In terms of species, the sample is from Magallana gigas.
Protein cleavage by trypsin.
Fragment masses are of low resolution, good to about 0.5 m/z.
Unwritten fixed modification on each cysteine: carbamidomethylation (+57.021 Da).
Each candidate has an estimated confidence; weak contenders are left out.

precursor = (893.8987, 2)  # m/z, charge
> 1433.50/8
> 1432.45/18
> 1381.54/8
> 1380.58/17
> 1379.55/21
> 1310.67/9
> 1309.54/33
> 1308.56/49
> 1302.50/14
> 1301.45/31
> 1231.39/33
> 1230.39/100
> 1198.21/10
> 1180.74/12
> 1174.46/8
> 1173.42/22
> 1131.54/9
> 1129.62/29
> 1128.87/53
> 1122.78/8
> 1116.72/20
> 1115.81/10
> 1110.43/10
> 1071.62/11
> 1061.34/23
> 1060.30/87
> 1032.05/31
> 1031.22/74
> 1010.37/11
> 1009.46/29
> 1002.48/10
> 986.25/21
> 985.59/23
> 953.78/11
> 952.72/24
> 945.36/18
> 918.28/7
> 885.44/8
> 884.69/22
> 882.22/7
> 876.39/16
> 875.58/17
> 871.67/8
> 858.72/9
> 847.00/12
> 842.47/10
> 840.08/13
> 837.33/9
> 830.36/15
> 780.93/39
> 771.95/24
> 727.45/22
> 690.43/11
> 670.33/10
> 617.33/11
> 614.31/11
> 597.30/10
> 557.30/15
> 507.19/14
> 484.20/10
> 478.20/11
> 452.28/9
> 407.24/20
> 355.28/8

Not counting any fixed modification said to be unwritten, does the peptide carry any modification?
No, none.

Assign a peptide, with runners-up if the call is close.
{"LLQMAGIDDCYTCAR": 0.99}

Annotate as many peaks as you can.
mz,ion
355.28,b3
507.19,y4
557.30,b5
597.30,b6-NH3
614.31,b6
670.33,y5
727.45,b7
780.93,y13^2
830.36,y6
837.33,y14^2
842.47,b8
884.69,parent-H2O^2
945.36,y7
1060.30,y8
1061.34,y8 13C
1173.42,y9
1174.46,y9 13C
1230.39,y10
1231.39,y10 13C
1301.45,y11
1302.50,y11 13C
1432.45,y12
1433.50,y12 13C

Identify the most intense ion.
m/z 1230.39 represents y10, namely the last 10 residues (GIDDCYTCAR), charge 1+.

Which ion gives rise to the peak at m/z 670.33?
m/z 670.33: y5, the last 5 residues (YTCAR), charge 1+.

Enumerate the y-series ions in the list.
y4, y5, y6, y7, y8, y9, y10, y11, y12, y13 and y14.